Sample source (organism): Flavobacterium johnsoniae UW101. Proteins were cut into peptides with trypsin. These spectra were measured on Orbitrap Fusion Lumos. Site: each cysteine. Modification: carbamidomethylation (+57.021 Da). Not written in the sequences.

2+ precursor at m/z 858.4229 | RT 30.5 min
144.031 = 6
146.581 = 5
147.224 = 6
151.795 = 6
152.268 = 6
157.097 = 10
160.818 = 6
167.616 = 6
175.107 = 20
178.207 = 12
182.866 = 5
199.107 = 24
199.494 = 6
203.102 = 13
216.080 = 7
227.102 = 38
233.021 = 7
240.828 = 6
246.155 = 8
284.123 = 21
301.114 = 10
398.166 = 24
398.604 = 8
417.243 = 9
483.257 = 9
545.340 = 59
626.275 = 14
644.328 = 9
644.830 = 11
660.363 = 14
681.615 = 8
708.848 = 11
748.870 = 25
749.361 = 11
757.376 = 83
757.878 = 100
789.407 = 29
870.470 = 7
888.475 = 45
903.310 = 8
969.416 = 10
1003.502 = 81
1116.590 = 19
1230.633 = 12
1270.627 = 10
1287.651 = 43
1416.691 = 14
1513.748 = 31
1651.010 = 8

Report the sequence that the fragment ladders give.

From precursor m/z 858.4229 and charge 2+, the neutral mass comes to 1714.831 Da.

y ladder (C-terminus first), start = water + proton (19.018):
y? 545.340: +526.322 = an unassigned stretch
y? 660.363: +115.023 = D
y? 789.407: +129.044 = E
y? 888.475: +99.068 = V
y? 1003.502: +115.027 = D
y? 1116.590: +113.088 = L/I
y? 1230.633: +114.043 = N
y? 1287.651: +57.018 = G
y? 1416.691: +129.040 = E
y? 1513.748: +97.057 = P
Subtract the last y ion from the whole peptide (MH+): 202.09 = possibly A + M, or T + T

Together the steps give [202.09]PEGNLDVED[526.322], with each open stretch written as its mass. Mass does not tell L from I, so L stands for either.

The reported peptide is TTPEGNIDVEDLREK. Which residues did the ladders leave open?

- TT: calculated 202.095, observed 202.09
- LREK: calculated 526.323, observed 526.322
Its calculated mass is 1714.837 Da, and the precursor gives 1714.831.

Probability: 99%
Annotation: y4 (545.340) | y5 (660.363) | y6 (789.407) | y7 (888.475) | y8 (1003.502) | y9 (1116.590) | y10 (1230.633) | y11 (1287.651) | y11^2+ (644.328) | y12 (1416.691) | y12^2+ (708.848) | y13 (1513.748) | y13^2+ (757.376) | b2 (203.102) | y7-H2O (870.470) | y11-NH3 (1270.627) | y13-NH3^2+ (748.870) | a2 (175.107) | internal TP (199.107) | internal PE (227.102) | internal PEG (284.123) | internal EGN (301.114) | internal PEGN (398.166) | internal PEGNID (626.275) | y11^2+ isotope (644.830) | y13^2+ isotope (757.878)